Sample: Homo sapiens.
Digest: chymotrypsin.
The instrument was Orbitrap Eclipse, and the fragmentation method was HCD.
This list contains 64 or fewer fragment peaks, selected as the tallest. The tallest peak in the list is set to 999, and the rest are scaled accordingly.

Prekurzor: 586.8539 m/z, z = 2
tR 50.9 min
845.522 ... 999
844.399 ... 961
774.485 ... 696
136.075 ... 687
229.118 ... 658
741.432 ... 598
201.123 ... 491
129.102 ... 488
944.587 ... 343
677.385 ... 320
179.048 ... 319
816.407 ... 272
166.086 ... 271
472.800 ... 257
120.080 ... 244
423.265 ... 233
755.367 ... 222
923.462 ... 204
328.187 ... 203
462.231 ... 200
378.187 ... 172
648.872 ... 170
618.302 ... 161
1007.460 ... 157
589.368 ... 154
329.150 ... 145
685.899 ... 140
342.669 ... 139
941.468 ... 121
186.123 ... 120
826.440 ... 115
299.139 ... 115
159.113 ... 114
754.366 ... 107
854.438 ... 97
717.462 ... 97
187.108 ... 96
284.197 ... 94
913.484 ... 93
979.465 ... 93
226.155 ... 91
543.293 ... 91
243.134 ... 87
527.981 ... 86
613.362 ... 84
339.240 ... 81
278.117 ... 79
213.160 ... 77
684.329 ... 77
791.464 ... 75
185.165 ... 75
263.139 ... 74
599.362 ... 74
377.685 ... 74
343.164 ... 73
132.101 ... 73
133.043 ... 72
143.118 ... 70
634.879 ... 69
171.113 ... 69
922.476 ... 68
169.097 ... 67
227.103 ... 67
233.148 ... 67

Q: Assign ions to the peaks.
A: 132.101 [y1]; 201.123 [a2]; 229.118 [b2]; 233.148 [y2]; 284.197 [int(LVA)]; 328.187 [b3]; 423.265 [y8++]; 472.800 [y9++]; 589.368 [y5]; 717.462 [y6]; 774.485 [y7]; 845.522 [y8]; 944.587 [y9]

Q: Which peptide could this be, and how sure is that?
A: DLVAGKTRVTL
Probability: 0.99